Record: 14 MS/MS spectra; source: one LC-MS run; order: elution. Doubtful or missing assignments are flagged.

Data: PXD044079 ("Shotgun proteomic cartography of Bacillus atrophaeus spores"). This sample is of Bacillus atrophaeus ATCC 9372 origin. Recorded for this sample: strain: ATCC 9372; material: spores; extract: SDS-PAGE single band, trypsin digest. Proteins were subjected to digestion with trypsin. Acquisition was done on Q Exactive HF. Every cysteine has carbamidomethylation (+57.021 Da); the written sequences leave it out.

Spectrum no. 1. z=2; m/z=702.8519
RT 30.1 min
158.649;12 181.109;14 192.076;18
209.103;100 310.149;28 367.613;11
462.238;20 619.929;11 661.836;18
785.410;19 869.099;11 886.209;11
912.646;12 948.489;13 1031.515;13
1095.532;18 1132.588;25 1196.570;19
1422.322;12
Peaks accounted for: b(2) (209.10) | b(3) (310.15) | y(4) (462.24) | y(8)-CH4SO (785.41) | y(10) (1095.53) | a(2) (181.11) | y(9) (948.49)
Hits:
#1 AHTFVTGQTPAM(ox)K - high, 90%
Mods: oxidation on M12 | Monoisotopic mass: 1403.6867 Da | Precursor neutral mass: 1403.689 Da | Residues the ladder does not order: A1-H2, V5-T9, P10-K13

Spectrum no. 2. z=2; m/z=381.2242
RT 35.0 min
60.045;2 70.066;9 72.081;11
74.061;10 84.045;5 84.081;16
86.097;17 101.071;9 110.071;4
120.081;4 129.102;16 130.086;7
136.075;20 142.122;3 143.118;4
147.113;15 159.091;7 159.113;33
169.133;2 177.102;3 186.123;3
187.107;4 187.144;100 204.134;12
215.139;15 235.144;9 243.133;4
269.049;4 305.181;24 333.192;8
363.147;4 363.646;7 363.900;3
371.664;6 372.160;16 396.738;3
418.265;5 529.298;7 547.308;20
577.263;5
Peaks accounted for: a(2) (187.14) | y(3) (305.18) | y(5) (547.31) | imm L/I (86.10) | y(1)-H2O (129.10) | imm K-NH3 (84.08) | y(1) (147.11) | b(2) (215.14) | y(2) (204.13) | a(1) (74.06) | y(1)-NH3 (130.09) | y(5)-H2O (529.30) | y(4) (418.27) | imm E-H2O (84.05) | y(2)-NH3 (187.11) | internal-IE (243.13) | y(2)-H2O (186.12)
Hits:
#1 TIEITGK - very high, 99%
Mods: none | Monoisotopic mass: 760.4331 Da | Precursor neutral mass: 760.434 Da | Residues the ladder does not order: T1-I2

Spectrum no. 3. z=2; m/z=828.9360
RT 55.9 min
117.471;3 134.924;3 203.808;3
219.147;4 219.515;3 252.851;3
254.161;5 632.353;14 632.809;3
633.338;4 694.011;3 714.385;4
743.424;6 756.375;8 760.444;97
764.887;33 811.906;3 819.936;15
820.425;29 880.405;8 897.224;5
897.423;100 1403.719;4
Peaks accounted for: b(9) (897.42) | y(6) (760.44) | prec-NH3++ (820.43) | prec-H2O++ (819.94) | b(9)-NH3 (880.41) | y(6)-NH3 (743.42) | b(2) (254.16) | y(13) (1403.72) | b(12)++ (632.81)
Hits:
#1 RPGSMGPVDPNRVFK - low, 60%
Precursor neutral mass: 1655.857 Da

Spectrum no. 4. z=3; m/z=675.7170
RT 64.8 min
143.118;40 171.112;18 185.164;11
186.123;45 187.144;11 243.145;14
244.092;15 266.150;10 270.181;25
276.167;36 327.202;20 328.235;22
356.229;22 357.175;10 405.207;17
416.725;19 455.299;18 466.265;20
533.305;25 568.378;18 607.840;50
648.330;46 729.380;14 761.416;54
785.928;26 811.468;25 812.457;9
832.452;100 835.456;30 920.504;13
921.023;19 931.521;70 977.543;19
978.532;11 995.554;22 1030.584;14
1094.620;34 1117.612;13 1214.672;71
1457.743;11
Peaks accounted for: y(8) (832.45) | y(12) (1214.67) | y(9) (931.52) | y(7) (761.42) | y(12)++ (607.84) | y(6) (648.33) | b(2) (186.12) | internal-GI-CO (143.12) | b(11) (1094.62) | y(16)++ (835.46) | y(15)++ (785.93) | b(8) (811.47) | y(5) (533.31) | internal-GIV (270.18) | a(4) (328.24) | b(4) (356.23) | b(10) (995.55) | internal-VLN (327.20) | y(9)++ (466.27) | b(10)-H2O (977.54) | y(8)++ (416.73) | b(6) (568.38) | b(5) (455.30) | internal-GI (171.11) | y(4) (405.21) | internal-NE (244.09) | b(3) (243.15) | y(14)++ (729.38) | y(10) (1030.58) | y(11) (1117.61) | y(18)++ (920.50) | b(10)-NH3 (978.53) | y(14) (1457.74) | internal-LNE (357.18)
Hits:
#1 GKGIVLNEPSVVALDKNSGK - very high, 99%
Mods: none | Monoisotopic mass: 2024.1266 Da | Precursor neutral mass: 2024.129 Da | Residues the ladder does not order: G1-K2, N7-E8, N17-K20

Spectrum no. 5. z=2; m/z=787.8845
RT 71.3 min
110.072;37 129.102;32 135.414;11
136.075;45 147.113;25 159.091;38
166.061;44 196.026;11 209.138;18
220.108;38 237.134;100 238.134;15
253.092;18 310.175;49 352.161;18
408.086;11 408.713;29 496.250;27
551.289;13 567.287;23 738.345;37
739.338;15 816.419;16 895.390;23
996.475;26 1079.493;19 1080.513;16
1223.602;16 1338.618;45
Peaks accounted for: b(2) (237.13) | y(2) (310.18) | y(11) (1338.62) | imm Y (136.08) | imm W (159.09) | imm H (110.07) | y(12)++ (738.35) | y(1)-H2O (129.10) | y(3) (496.25) | y(8) (996.48) | y(1) (147.11) | b(8) (895.39) | y(4) (567.29) | b(10) (1079.49) | b(3) (352.16) | internal-HD (253.09) | a(2) (209.14) | y(10) (1223.60)
Hits:
#1 VHDNLDSNIAWYK - very high, 99%
Mods: none | Monoisotopic mass: 1573.7525 Da | Precursor neutral mass: 1573.754 Da | Residues the ladder does not order: N4-L5, D6-N8

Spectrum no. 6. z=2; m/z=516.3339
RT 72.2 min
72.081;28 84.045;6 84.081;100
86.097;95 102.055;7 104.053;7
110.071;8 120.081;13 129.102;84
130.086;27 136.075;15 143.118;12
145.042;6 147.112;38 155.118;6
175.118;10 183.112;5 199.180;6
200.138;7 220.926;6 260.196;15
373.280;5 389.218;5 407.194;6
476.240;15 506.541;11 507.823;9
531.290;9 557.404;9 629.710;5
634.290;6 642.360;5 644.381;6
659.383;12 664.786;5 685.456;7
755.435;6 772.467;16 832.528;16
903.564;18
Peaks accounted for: imm K-NH3 (84.08) | imm L/I (86.10) | y(1)-H2O (129.10) | y(1) (147.11) | y(1)-NH3 (130.09) | y(8) (903.56) | y(7) (832.53) | b(7) (772.47) | y(2) (260.20) | imm F (120.08) | b(6) (659.38) | prec-NH3++ (507.82) | y(5) (557.40) | b(2) (200.14) | y(6) (685.46) | b(7)-NH3 (755.44) | imm Q-NH3 (84.05) | b(2)-NH3 (183.11) | y(3) (373.28) | b(6)-NH3 (642.36) | internal-FQL (389.22)
Hits:
#1 KAFQLAILK - very high, 99%
Mods: none | Monoisotopic mass: 1030.6539 Da | Precursor neutral mass: 1030.653 Da | Residues the ladder does not order: L5-A6

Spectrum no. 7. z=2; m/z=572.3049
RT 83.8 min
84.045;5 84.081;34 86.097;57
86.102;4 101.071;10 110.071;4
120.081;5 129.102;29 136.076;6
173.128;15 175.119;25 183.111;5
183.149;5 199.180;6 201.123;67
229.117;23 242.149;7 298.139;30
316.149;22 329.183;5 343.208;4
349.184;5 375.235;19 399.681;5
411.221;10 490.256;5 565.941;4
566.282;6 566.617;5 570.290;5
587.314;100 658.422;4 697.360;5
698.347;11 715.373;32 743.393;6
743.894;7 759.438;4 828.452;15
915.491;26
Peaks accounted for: y(5) (587.31) | a(2) (201.12) | imm L/I (86.10) | y(6) (715.37) | b(3)-H2O (298.14) | y(8) (915.49) | y(1) (175.12) | b(2) (229.12) | b(3) (316.15) | y(3) (375.24) | y(7) (828.45) | y(6)-NH3 (698.35) | imm Q (101.07) | b(4)-H2O (411.22) | internal-LQ (242.15) | imm Q-NH3 (84.05) | y(6)-H2O (697.36) | y(6)-H2O++ (349.18) | y(4) (490.26) | y(5)-NH3 (570.29) | internal-SLQ (329.18)
Hits:
#1 DLSLQPDSLR - very high, 99%
Mods: none | Monoisotopic mass: 1142.5932 Da | Precursor neutral mass: 1142.595 Da | Residues the ladder does not order: D1-L2, S8-L9

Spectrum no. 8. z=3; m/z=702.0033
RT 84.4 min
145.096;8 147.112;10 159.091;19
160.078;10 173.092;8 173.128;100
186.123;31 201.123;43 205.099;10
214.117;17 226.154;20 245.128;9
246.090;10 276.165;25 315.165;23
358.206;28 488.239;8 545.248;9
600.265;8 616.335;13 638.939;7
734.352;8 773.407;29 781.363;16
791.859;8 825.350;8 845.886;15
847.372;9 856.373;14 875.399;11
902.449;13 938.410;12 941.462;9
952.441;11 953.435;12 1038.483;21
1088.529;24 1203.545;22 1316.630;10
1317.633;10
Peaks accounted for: a(2) (173.13) | b(2) (201.12) | internal-VN-CO (186.12) | y(7) (773.41) | y(3) (358.21) | y(9) (1088.53) | b(3) (315.17) | y(10) (1203.55) | internal-KP (226.15) | imm W (159.09) | internal-VN (214.12) | y(14)++ (781.36) | y(15)++ (845.89) | y(8) (902.45) | y(17)++ (952.44) | internal-GGM (246.09) | y(11) 13C (1317.63) | y(11) (1316.63) | internal-ML (245.13)
Hits:
#1 TVNVEGGMLDWEGETKPKN - very high, 99%
Mods: none | Monoisotopic mass: 2102.9943 Da | Precursor neutral mass: 2102.988 Da | Residues the ladder does not order: T1-V2, G6-M8, G13-K16, P17-N19

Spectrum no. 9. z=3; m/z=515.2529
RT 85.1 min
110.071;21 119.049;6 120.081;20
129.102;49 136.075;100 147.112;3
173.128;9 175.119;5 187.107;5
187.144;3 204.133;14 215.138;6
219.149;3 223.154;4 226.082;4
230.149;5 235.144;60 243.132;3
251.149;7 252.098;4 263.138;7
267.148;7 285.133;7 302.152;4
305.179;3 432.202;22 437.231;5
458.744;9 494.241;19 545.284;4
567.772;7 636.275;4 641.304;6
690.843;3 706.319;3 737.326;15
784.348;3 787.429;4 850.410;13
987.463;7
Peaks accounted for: imm Y (136.08) | a(2) (235.14) | internal-FFH (432.20) | imm H (110.07) | imm F (120.08) | y(9)++ (494.24) | y(7) (737.33) | y(2) (204.13) | y(8) (850.41) | b(2) (263.14) | internal-HI (251.15) | internal-FH (285.13) | y(9) (987.46) | y(10)++ (567.77) | y(11)++ (641.30) | internal-IT (215.14) | y(2)-NH3 (187.11) | internal-TK (230.15) | internal-FFHI (545.28) | internal-HI-CO (223.15) | y(6) (636.28) | internal-IT-CO (187.14) | y(3) (305.18) | y(12)++ (690.84)
Hits:
#1 YVFFHITDDTTKG - very high, 99%
Mods: none | Monoisotopic mass: 1542.7355 Da | Precursor neutral mass: 1542.737 Da | Residues the ladder does not order: D8-T10, K12-G13

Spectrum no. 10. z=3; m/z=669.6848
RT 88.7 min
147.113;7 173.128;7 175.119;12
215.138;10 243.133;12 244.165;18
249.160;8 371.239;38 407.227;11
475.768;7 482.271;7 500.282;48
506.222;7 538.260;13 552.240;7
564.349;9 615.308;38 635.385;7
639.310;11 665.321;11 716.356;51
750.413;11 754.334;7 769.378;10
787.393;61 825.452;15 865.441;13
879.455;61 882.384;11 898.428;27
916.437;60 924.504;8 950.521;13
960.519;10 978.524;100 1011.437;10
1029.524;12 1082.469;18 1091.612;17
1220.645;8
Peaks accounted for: b(9) (978.52) | y(7) (787.39) | b(8) (879.46) | y(8) (916.44) | y(6) (716.36) | y(4) (500.28) | y(5) (615.31) | y(3) (371.24) | y(8)-H2O (898.43) | b(10) (1091.61) | y(9) (1029.52) | y(1) (175.12) | internal-IE (243.13) | b(7) (750.41) | b(2) (215.14) | b(9)-H2O (960.52) | y(7)-H2O (769.38) | b(5) (564.35) | b(11) (1220.65) | b(6) (635.39) | y(4)-H2O (482.27)
Hits:
#1 ITVLHADEVIEATDEPVR - very high, 99%
Mods: none | Monoisotopic mass: 2006.0320 Da | Precursor neutral mass: 2006.033 Da | Residues the ladder does not order: I1-T2, V3-H5, P16-V17
Likely interfering peptide: HGTEITDQEAVAYALYPK (3+), giving y(1) (147.11) | y(2) (244.17) | y(3) (407.23) | b(5) (538.26) | b(6) (639.31) | b(7) (754.33) | y(7) (825.45) | b(9) (1011.44) | b(10) (1082.47)

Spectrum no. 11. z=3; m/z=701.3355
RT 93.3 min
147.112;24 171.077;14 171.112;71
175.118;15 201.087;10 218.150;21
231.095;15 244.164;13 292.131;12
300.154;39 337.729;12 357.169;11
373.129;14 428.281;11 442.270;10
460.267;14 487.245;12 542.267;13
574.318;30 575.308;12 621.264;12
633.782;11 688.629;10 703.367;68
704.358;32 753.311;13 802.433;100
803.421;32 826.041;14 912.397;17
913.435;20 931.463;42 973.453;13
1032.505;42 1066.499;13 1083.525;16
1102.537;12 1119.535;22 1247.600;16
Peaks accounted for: y(7) (802.43) | b(2) (171.11) | y(6) (703.37) | y(8) (931.46) | y(9) (1032.51) | b(3) (300.15) | y(5) (574.32) | y(1) (147.11) | y(10) (1119.54) | y(2) (218.15) | b(9) (912.40) | y(12) (1247.60) | internal-TE (231.10) | y(4) (460.27) | y(10)-NH3 (1102.54) | y(4)-H2O (442.27) | internal-AE (201.09)
Hits:
#1 VAEYGTSFGASTEVENELAK - very high, 99%
Mods: none | Monoisotopic mass: 2100.9851 Da | Precursor neutral mass: 2100.985 Da | Residues the ladder does not order: V1-A2, Y4-F8, E17-L18

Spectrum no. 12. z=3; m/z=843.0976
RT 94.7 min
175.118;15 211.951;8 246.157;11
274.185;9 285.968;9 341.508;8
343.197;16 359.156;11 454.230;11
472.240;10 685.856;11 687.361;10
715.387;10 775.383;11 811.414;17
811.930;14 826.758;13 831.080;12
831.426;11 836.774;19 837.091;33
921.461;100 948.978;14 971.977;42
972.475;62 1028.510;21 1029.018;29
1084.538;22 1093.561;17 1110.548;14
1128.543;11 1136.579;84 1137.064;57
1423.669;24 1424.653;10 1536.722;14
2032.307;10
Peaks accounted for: y(17)++ (921.46) | y(21)++ (1136.58) | y(18)++ 13C (972.48) | y(18)++ (971.98) | prec-H2O+++ (837.09) | y(19)++ 13C (1029.02) | y(13) (1423.67) | y(20)-NH3++ (1084.54) | y(19)++ (1028.51) | b(4) (343.20) | b(5)-H2O (454.23) | b(5) (472.24)
Hits:
#1 AAISELTPAHLGDDAASNVRDLYK - high, 90%
Mods: none | Monoisotopic mass: 2526.2714 Da | Precursor neutral mass: 2526.271 Da | Residues the ladder does not order: A1-I3, P8-L11, G12-K24

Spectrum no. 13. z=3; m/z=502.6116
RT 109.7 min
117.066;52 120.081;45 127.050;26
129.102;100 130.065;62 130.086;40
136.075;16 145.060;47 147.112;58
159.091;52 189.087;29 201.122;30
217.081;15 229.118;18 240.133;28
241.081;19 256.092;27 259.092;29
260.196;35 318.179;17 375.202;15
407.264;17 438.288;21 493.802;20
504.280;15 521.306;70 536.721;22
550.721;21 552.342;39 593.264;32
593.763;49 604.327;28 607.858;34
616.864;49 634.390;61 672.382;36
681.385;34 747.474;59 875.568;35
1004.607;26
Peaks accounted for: y(1)-H2O (129.10) | y(4) (521.31) | y(5) (634.39) | y(6) (747.47) | y(1) (147.11) | a(2) (117.07) | y(10)++ (616.86) | b(2) (145.06) | imm F (120.08) | y(1)-NH3 (130.09) | y(9)++ (552.34) | y(11)-H2O++ (672.38) | y(2) (260.20) | y(7) (875.57) | y(11)++ (681.39) | y(10)-H2O++ (607.86) | internal-EV-CO (201.12) | internal-EE (259.09) | internal-SE-CO (189.09) | b(3)-H2O (256.09) | b(2)-H2O (127.05) | y(8) (1004.61) | y(7)++ (438.29) | y(8)-H2O++ (493.80) | internal-EE-H2O (241.08) | internal-EV (229.12) | y(3) (407.26) | internal-INF (375.20) | internal-SE (217.08) | y(4)-NH3 (504.28)
Hits:
#1 GSEEVEKLINFLK - very high, 99%
Mods: none | Monoisotopic mass: 1504.8137 Da | Precursor neutral mass: 1504.813 Da | Residues the ladder does not order: G1-S2

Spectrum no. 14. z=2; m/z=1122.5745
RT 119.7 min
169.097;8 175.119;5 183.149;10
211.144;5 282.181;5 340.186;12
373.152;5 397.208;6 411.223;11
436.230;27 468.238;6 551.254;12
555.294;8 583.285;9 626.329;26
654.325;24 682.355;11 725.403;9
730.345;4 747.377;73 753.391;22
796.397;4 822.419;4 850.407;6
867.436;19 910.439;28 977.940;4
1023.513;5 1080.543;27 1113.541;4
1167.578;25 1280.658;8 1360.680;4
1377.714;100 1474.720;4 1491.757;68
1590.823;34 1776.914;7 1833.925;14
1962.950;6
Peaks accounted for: y(12) (1377.71) | y(6) (747.38) | y(13) (1491.76) | y(14) (1590.82) | y(7) (910.44) | y(3) (436.23) | y(9) (1080.54) | a(6) (626.33) | y(10) (1167.58) | b(6) (654.33) | b(7) (753.39) | b(8) (867.44) | y(16) (1833.93) | internal-PIE (340.19) | y(4) (551.25) | internal-PIEGWV (682.36) | b(4) (411.22) | internal-PI-CO (183.15) | internal-PIEGW (583.29) | b(2) (169.10) | y(11) (1280.66) | y(15) (1776.91) | b(8)-NH3 (850.41) | internal-PIEG (397.21) | y(1) (175.12) | internal-EGW (373.15) | b(3) (282.18) | internal-PI (211.14) | y(6)-NH3 (730.35) | y(13)-NH3 (1474.72) | y(12)-NH3 (1360.68)
Hits:
#1 APIEGWVNPLSGLYPVDFNR - very high, 99%
Mods: none | Monoisotopic mass: 2243.1375 Da | Precursor neutral mass: 2243.134 Da | Residues the ladder does not order: A1-P2, G12-L13, P15-V16, F18-N19